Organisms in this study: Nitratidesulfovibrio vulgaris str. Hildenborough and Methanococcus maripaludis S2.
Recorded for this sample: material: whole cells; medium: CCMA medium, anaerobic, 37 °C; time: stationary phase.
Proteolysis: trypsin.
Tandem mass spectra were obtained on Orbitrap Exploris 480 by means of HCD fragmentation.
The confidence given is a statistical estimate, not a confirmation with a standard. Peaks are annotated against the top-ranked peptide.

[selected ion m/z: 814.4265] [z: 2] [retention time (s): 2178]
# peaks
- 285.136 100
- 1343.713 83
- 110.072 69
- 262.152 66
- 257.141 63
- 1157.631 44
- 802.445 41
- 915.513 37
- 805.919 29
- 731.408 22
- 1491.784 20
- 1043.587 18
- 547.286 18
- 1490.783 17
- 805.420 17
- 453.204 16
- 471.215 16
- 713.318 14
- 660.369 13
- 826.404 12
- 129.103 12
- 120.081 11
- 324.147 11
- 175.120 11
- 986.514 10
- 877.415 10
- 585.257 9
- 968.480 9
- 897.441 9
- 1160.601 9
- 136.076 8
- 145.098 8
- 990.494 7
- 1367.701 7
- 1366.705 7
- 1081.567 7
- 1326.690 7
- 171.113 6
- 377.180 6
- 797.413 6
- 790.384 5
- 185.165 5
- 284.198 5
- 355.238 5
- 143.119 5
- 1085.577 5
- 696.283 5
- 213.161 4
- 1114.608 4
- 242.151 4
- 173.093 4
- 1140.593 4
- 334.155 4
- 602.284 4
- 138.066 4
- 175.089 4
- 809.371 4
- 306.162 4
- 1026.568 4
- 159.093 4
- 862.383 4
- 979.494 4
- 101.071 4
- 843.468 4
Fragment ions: 101.071: imm. Q; 110.072: imm. H; 120.081: imm. F; 143.119: LG-CO internal; 159.093: imm. W; 171.113: LG internal; 175.120: y1; 242.151: QL internal; 257.141: a2; 262.152: y2; 284.198: LGL internal; 285.136: b2; 306.162: FW-CO internal; 334.155: FW internal; 355.238: ALGL internal; 377.180: y3; 453.204: b3-H2O; 471.215: b3; 547.286: y5; 585.257: b4; 660.369: y6; 713.318: b5; 731.408: y7; 802.445: y8; 805.420: parent-H2O 2+; 805.919: parent-H2O 2+ isotope; 809.371: b6-NH3; 826.404: b6; 897.441: b7; 968.480: b8; 1026.568: y10-NH3; 1043.587: y10; 1081.567: b9; 1157.631: y11; 1326.690: y12-NH3; 1343.713: y12; 1366.705: b12; 1367.701: b12 isotope; 1490.783: y13; 1491.784: y13 isotope
Suggested sequence: HFWNQLAALGLDSR (0.99)
Modified residues: none
Chemical formula: C74H110N22O20
Calculated monoisotopic mass: 1626.8267 Da
Mass error: +7.2 ppm
Intensity explained: 82%
Species: Nitratidesulfovibrio vulgaris
Observed mass: 1626.838 Da
Order taken from the database: G10-L11